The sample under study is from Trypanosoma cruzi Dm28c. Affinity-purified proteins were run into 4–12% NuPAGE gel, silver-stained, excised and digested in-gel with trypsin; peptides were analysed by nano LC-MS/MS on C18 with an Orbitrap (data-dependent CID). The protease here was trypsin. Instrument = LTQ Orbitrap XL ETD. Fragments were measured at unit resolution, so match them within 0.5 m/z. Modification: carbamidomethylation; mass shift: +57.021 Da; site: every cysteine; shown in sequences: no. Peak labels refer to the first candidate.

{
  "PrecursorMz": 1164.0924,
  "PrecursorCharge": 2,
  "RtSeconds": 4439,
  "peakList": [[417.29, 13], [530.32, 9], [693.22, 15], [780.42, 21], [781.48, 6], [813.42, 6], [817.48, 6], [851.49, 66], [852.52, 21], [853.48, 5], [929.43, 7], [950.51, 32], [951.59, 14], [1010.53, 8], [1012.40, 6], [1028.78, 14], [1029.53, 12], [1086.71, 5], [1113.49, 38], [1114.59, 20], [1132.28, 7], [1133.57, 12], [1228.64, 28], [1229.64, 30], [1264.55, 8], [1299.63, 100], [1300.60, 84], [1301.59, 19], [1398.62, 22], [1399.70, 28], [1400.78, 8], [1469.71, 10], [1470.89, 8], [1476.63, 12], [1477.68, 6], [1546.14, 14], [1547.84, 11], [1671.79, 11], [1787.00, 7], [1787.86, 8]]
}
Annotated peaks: 417.29 [y(3) +IER] | 530.32 [y(4) +I] | 693.22 [y(5) +Y] | 780.42 [y(6) +S] | 851.49 [y(7) +A] | 950.51 [y(8) +V] | 1113.49 [y(9) +Y] | 1228.64 [y(10) +D] | 1299.63 [y(11) +A] | 1398.62 [y(12) +V] | 1469.71 [y(13) +A] | 1671.79 [y(15) +SD] | 1787.00 [y(16) +D] | 929.43 [b(9)] | 1476.63 [b(14)] | 1547.84 [b(15) +A] | 1010.53 [b(10)-H2O] | 781.48 [y(6) iso1] | 852.52 [y(7) iso1] | 951.59 [y(8) iso1] | 1114.59 [y(9) iso1] | 1300.60 [y(11) iso1] | 1470.89 [y(13) iso1] | 1477.68 [b(14) iso1] | 1787.86 [y(16) iso1]
Putative peptide: IVISQDSDAVADYVASYIIER [0.99]
Molecular formula: C103H163N25O36; Calculated mass: 2326.1693 Da; Mass error: +0.4 ppm; Explained intensity: 76%; Backbone bonds with an ion: 13 of 20; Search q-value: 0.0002; Species: Trypanosoma cruzi